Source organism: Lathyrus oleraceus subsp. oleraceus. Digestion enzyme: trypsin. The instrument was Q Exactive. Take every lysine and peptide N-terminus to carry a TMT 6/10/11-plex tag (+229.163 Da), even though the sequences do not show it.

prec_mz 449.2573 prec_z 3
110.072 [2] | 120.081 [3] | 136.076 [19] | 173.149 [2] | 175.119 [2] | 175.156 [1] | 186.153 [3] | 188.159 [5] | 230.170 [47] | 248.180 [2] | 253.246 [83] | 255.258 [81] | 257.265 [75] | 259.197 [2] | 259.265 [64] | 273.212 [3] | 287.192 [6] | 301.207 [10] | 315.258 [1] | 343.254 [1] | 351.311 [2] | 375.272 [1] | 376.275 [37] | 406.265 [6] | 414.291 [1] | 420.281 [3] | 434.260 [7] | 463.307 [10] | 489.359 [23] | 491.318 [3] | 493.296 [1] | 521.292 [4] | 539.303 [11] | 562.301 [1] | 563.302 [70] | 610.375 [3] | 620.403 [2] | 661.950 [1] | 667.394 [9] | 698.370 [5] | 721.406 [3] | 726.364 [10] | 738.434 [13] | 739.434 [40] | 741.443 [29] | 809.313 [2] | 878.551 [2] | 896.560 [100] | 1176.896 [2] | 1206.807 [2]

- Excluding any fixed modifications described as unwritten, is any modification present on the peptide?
  Nope.

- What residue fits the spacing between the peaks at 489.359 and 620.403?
  Spacing 131.044 -> methionine (M), residue mass 131.040.

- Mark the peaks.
  120.081 Imm-F; 136.076 Imm-Y; 230.170 whole tag; 273.212 a1+; 301.207 b1+; 376.275 y1+; 420.281 a2+; 489.359 y2+; 563.302 b3+; 620.403 y3+; 698.370 a4+; 726.364 b4+

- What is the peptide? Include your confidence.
  AFDYMLK
Estimated confidence: probable, 95%
Next best: none

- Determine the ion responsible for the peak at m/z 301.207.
  What appears at m/z 301.207 is b1+, namely the first residue (A), charge 1+.